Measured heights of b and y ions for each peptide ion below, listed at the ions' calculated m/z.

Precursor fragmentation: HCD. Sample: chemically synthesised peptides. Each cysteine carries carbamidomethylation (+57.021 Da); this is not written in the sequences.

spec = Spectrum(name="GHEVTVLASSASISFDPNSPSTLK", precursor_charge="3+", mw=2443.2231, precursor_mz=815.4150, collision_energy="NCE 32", peak_list=[(147.113, 14, "y1"), (195.088, 12, "b2"), (212.103, 7, "b4^2+"), (260.197, 5, "y2"), (312.161, 2, "b6^2+"), (324.130, 11, "b3"), (361.245, 4, "y3"), (368.703, 11, "b7^2+"), (404.222, 22, "b8^2+"), (422.232, 18, "y8^2+"), (423.199, 8, "b4"), (447.738, 5, "b9^2+"), (479.746, 2, "y9^2+"), (491.254, 3, "b10^2+"), (524.246, 9, "b5"), (545.329, 35, "y5"), (570.288, 3, "b12^2+"), (623.315, 30, "b6"), (632.361, 15, "y6"), (670.346, 2, "b14^2+"), (736.399, 37, "b7"), (746.404, 7, "y7"), (801.394, 2, "b16^2+"), (807.436, 32, "b8"), (843.457, 100, "y8"), (894.468, 13, "b9"), (958.484, 30, "y9"), (981.500, 5, "b10"), (1052.537, 2, "b11"), (1105.552, 28, "y10"), (1139.569, 6, "b12"), (1192.584, 42, "y11"), (1252.653, 2, "b13"), (1305.668, 6, "y12"), (1392.701, 7, "y13")])

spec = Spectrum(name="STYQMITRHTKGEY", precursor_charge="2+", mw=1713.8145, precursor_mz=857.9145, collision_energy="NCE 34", peak_list=[(182.081, 21, "y1"), (189.087, 35, "b2"), (352.150, 15, "b3"), (480.209, 24, "b4"), (496.240, 47, "y4"), (597.288, 19, "y5"), (610.298, 19, "b10^2+"), (611.249, 21, "b5"), (674.346, 23, "b11^2+"), (702.856, 31, "b12^2+"), (734.347, 17, "y6"), (763.875, 23, "y12^2+"), (767.378, 100, "b13^2+"), (890.448, 27, "y7"), (981.482, 38, "b8"), (991.496, 80, "y8"), (1104.580, 68, "y9"), (1118.541, 22, "b9"), (1235.620, 91, "y10"), (1363.679, 35, "y11"), (1526.742, 21, "y12")])

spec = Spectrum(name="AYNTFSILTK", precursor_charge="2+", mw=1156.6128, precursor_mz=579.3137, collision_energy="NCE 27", peak_list=[(147.113, 18, "y1"), (235.108, 48, "b2"), (248.160, 14, "y2"), (349.151, 10, "b3"), (361.245, 13, "y3"), (450.198, 7, "b4"), (462.263, 2, "y8^2+"), (474.329, 6, "y4"), (561.361, 24, "y5"), (708.429, 42, "y6"), (809.477, 43, "y7"), (923.520, 100, "y8")])

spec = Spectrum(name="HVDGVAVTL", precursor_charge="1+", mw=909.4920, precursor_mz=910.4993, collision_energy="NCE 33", peak_list=[(233.150, 5, "y2"), (237.135, 80, "b2"), (352.162, 28, "b3"), (409.183, 34, "b4"), (508.251, 72, "b5"), (579.289, 100, "b6"), (678.357, 43, "b7"), (779.405, 8, "b8")])

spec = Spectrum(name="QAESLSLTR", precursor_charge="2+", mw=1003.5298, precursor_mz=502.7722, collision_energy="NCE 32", peak_list=[(175.119, 18, "y1"), (200.103, 11, "b2"), (276.167, 17, "y2"), (295.187, 1, "y5^2+"), (329.146, 5, "b3"), (389.251, 20, "y3"), (416.178, 1, "b4"), (476.283, 100, "y4"), (589.367, 36, "y5"), (676.399, 63, "y6"), (805.441, 64, "y7"), (830.425, 1, "b8"), (876.479, 17, "y8")])

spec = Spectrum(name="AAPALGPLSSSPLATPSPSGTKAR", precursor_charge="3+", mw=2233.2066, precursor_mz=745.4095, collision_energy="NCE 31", peak_list=[(143.081, 8, "b2"), (175.119, 12, "y1"), (240.134, 23, "b3"), (310.180, 3, "y6^2+"), (311.171, 33, "b4"), (358.706, 25, "y7^2+"), (402.222, 3, "y8^2+"), (424.255, 22, "b5"), (450.749, 44, "y9^2+"), (481.277, 16, "b6"), (501.272, 17, "y10^2+"), (641.859, 11, "y13^2+"), (685.375, 5, "y14^2+"), (716.405, 32, "y7"), (772.407, 10, "y16^2+"), (803.437, 13, "y8"), (828.949, 4, "y17^2+"), (877.476, 30, "y18^2+"), (900.490, 100, "y9"), (905.987, 57, "y19^2+"), (962.529, 22, "y20^2+"), (1001.537, 24, "y10"), (1046.573, 11, "y22^2+"), (1072.575, 16, "y11"), (1282.711, 16, "y13"), (1369.743, 4, "y14")])

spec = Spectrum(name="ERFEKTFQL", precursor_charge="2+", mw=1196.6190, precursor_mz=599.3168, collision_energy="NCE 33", peak_list=[(132.102, 14, "y1"), (260.160, 40, "y2"), (286.151, 26, "b2"), (345.682, 2, "b5^2+"), (396.206, 21, "b6^2+"), (407.229, 10, "y3"), (433.219, 17, "b3"), (469.740, 34, "b7^2+"), (508.277, 4, "y4"), (533.769, 41, "b8^2+"), (534.795, 30, "y8^2+"), (562.262, 100, "b4"), (636.372, 6, "y5"), (690.357, 91, "b5"), (765.414, 3, "y6"), (791.405, 39, "b6"), (912.483, 4, "y7"), (938.473, 63, "b7"), (1066.532, 6, "b8")])

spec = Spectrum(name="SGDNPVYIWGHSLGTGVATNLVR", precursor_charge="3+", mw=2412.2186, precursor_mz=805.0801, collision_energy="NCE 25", peak_list=[(145.061, 2, "b2"), (175.119, 6, "y1"), (260.088, 11, "b3"), (374.131, 28, "b4"), (471.183, 6, "b5"), (501.314, 3, "y4"), (570.252, 10, "b6"), (602.362, 12, "y5"), (657.299, 7, "b12^2+"), (662.870, 7, "y13^2+"), (673.399, 27, "y6"), (691.381, 21, "y14^2+"), (733.315, 7, "b7"), (772.468, 9, "y7"), (784.421, 52, "y15^2+"), (821.386, 5, "b16^2+"), (840.963, 40, "y16^2+"), (846.399, 9, "b8"), (870.921, 3, "b17^2+"), (906.439, 6, "b18^2+"), (922.494, 64, "y17^2+"), (930.537, 8, "y9"), (972.029, 21, "y18^2+"), (987.558, 32, "y10"), (1020.555, 100, "y19^2+"), (1032.479, 3, "b9"), (1077.576, 9, "y20^2+"), (1187.674, 6, "y12")])

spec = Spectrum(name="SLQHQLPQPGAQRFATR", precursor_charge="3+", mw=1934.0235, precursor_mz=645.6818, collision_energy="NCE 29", peak_list=[(175.119, 17, "y1"), (201.123, 13, "b2"), (329.182, 8, "b3"), (466.241, 15, "b4"), (494.272, 5, "y4"), (502.275, 13, "y9^2+"), (566.305, 6, "y10^2+"), (579.307, 13, "b11^2+"), (594.299, 22, "b5"), (614.831, 100, "y11^2+"), (643.336, 40, "b12^2+"), (671.373, 60, "y12^2+"), (707.383, 18, "b6"), (735.402, 89, "y13^2+"), (803.932, 74, "y14^2+"), (804.436, 54, "b7"), (867.961, 17, "y15^2+"), (880.963, 6, "b16^2+"), (932.495, 7, "b8")])

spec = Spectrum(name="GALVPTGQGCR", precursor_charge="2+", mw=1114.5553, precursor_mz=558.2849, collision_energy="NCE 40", peak_list=[(129.066, 9, "b2"), (175.119, 33, "y1"), (242.150, 63, "b3"), (335.150, 2, "y2"), (341.218, 3, "b4"), (388.179, 11, "y7^2+"), (392.171, 4, "y3"), (520.230, 2, "y4"), (577.251, 13, "y5"), (678.299, 16, "y6"), (775.352, 100, "y7"), (874.420, 5, "y8")])

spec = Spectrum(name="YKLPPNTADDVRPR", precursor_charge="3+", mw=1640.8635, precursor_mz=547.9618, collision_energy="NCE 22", peak_list=[(175.119, 1, "y1"), (264.174, 8, "y4^2+"), (272.172, 1, "y2"), (292.166, 24, "b2"), (321.688, 1, "y5^2+"), (405.250, 19, "b3"), (502.302, 1, "b4"), (522.265, 1, "y9^2+"), (527.341, 1, "y4"), (570.791, 4, "y10^2+"), (619.318, 100, "y11^2+"), (642.368, 1, "y5"), (675.860, 59, "y12^2+"), (685.857, 1, "b12^2+"), (739.907, 1, "y13^2+"), (757.395, 1, "y6"), (1115.537, 2, "b10")])

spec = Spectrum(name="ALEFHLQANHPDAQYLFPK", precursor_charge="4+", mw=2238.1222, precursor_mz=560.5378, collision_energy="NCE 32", peak_list=[(147.113, 11, "y1"), (185.128, 29, "b2"), (244.166, 100, "y2"), (314.171, 1, "b3"), (334.194, 1, "y5^2+"), (391.234, 20, "y3"), (398.224, 3, "y6^2+"), (482.237, 1, "b13^3+"), (504.318, 4, "y4"), (510.256, 1, "y13^3+"), (539.782, 37, "y9^2+"), (581.294, 1, "b10^2+"), (593.637, 31, "y15^3+"), (598.298, 2, "b5"), (608.311, 4, "y10^2+"), (642.660, 15, "y16^3+"), (665.333, 3, "y11^2+"), (667.381, 7, "y5"), (685.674, 29, "y17^3+"), (687.333, 5, "b12^2+"), (698.346, 1, "b18^3+"), (700.852, 7, "y12^2+"), (722.852, 3, "b13^2+"), (723.369, 17, "y18^3+"), (764.881, 10, "y13^2+"), (786.881, 6, "b14^2+"), (795.440, 3, "y6"), (821.423, 26, "y14^2+"), (839.441, 2, "b7"), (866.477, 8, "y7"), (868.413, 2, "b15^2+"), (889.952, 12, "y15^2+"), (910.478, 1, "b8"), (963.487, 4, "y16^2+"), (981.504, 8, "y8"), (1024.521, 2, "b9"), (1078.557, 23, "y9"), (1161.580, 1, "b10"), (1215.616, 1, "y10"), (1400.696, 1, "y12")])

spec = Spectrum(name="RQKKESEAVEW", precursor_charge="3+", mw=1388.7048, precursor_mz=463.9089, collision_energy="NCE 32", peak_list=[(205.097, 63, "y1"), (271.182, 3, "b4^2+"), (285.167, 5, "b2"), (379.219, 4, "b6^2+"), (413.262, 7, "b3"), (443.741, 23, "b7^2+"), (479.259, 100, "b8^2+"), (528.793, 60, "b9^2+"), (541.357, 8, "b4"), (593.315, 27, "b10^2+"), (670.399, 9, "b5"), (757.432, 4, "b6"), (886.474, 16, "b7"), (957.511, 11, "b8")])